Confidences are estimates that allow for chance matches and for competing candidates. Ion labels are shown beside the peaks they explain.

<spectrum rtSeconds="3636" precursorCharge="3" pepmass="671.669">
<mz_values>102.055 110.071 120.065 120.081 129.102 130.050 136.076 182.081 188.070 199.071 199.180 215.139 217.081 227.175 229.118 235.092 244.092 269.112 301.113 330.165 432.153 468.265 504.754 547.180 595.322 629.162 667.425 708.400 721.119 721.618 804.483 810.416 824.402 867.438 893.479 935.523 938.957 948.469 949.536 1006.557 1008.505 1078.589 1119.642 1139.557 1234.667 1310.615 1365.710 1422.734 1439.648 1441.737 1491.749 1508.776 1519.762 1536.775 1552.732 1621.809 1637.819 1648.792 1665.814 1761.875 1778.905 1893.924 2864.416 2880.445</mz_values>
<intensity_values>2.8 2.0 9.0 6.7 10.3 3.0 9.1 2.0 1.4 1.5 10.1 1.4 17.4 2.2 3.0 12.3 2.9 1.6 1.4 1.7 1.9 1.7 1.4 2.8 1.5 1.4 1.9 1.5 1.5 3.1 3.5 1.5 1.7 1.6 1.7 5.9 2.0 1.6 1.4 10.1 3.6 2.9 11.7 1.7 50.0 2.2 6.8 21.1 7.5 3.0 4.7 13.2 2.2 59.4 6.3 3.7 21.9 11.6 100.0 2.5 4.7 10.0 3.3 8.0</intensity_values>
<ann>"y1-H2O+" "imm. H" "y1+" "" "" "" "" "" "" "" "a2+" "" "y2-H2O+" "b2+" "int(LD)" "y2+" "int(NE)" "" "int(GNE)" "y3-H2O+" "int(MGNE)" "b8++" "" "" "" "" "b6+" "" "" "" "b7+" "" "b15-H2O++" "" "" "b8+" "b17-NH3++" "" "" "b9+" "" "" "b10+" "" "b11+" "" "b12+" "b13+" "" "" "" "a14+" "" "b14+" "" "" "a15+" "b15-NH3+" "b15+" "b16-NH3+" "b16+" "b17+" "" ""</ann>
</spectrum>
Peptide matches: {"IIGNLRHMALDMGNEIDT": 0.99}
Molecular formula: C84H141N25O28S2
Calculated monoisotopic mass: 2011.9819 Da
Bonds covered: 13 of 17
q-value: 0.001
Protein: Synaptosomal-associated protein 25 (SNAP25, P60880)
Location: 156-173
Observed mass: 2011.985 Da
Residues whose order the peaks leave open: G3-R6

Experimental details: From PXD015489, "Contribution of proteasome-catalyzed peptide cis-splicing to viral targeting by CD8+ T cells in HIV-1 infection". The material is from Homo sapiens. The sample: strain: C8166; material: T cell line cells; treatment: uninfected; extract: HLA class I-bound peptides (W6/32 immunoprecipitation). Undigested sample; no protease applied. What were the spectra measured on? Orbitrap Fusion Lumos.